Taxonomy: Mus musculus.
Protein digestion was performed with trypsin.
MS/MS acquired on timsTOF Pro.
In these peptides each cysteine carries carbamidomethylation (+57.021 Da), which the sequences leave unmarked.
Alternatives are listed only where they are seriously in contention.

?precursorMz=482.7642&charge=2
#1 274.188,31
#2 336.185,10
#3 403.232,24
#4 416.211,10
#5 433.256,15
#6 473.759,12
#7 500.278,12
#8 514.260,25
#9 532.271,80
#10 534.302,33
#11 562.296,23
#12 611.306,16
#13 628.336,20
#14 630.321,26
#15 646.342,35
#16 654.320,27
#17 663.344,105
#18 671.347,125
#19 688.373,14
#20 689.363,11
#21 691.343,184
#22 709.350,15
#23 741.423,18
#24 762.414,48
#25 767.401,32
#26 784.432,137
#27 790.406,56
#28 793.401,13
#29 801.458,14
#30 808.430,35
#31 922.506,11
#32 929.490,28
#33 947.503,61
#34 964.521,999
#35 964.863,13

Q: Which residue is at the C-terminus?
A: R, arginine.

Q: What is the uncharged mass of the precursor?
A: Computed: 963.514 Da. Method: (m/z − 1.00728) × 2.

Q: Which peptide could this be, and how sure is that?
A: YLREEVR
Chance of being right: 99%

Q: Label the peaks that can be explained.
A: 964.521 [prec], 691.343 [b5], 784.432 [y6-NH3], 671.347 [y5-NH3], 663.344 [a5], 532.271 [y4], 790.406 [b6], 762.414 [a6], 534.302 [a4], 274.188 [y2], 514.260 [y4-H2O], 403.232 [y3], 562.296 [b4], 433.256 [b3], 688.373 [y5], 801.458 [y6], 473.759 [prec-H2O(2+)]

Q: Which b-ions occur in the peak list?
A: b3, b4, b5 and b6.

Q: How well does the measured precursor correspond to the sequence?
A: A theoretical m/z of 482.7642 puts the error at +0.1 ppm.